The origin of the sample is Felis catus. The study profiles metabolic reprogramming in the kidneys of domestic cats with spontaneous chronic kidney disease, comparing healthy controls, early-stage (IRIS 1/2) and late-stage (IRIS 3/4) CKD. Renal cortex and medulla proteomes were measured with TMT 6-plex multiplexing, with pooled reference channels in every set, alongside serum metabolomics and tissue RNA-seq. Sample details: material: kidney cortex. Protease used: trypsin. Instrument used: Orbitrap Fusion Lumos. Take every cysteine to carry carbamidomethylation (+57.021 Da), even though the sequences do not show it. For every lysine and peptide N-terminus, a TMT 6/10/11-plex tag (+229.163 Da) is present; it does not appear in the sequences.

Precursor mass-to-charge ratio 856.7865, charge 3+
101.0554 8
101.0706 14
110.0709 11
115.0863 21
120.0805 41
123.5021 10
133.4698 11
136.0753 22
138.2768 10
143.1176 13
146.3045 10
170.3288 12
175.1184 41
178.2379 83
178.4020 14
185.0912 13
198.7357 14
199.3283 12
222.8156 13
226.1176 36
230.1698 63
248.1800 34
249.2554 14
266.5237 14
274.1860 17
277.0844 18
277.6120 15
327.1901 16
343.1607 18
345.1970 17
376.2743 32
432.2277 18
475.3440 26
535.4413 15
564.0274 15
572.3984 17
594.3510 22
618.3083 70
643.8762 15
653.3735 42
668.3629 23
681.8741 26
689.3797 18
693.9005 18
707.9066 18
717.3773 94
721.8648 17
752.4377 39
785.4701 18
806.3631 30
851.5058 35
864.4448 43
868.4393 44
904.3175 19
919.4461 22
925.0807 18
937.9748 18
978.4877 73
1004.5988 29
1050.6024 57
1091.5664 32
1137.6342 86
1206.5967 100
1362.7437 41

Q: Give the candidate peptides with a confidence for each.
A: DSWVFGGIDPQSGAAVVHEIVR
Certainty: very high
Other candidates: none in contention

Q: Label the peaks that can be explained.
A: y1 at 175.1184, y2 at 274.1860, y5 at 653.3735, y5^2 at 327.1901, y6 at 752.4377, y7 at 851.5058, y10 at 1050.6024, y11 at 1137.6342, y13 at 1362.7437, y13^2 at 681.8741, b1 at 345.1970, b2 at 432.2277, b3 at 618.3083, b4 at 717.3773, b5 at 864.4448, b7 at 978.4877, b8 at 1091.5664, b9 at 1206.5967, a4 at 689.3797, internal PQ at 226.1176, internal GGID at 343.1607, immonium Q at 101.0706, immonium H at 110.0709, immonium F at 120.0805, cleaved tag at 230.1698

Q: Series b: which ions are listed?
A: b1, b2, b3, b4, b5, b7, b8 and b9.

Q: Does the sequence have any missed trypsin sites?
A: It has none.

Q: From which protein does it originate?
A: Folate hydrolase 1 (FOLH1, A0ABI7Y0K5), residues 380 to 401.

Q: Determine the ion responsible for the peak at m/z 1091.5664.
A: The annotation at m/z 1091.5664 is b8, which stands for the first 8 residues (DSWVFGGI), charge 1+.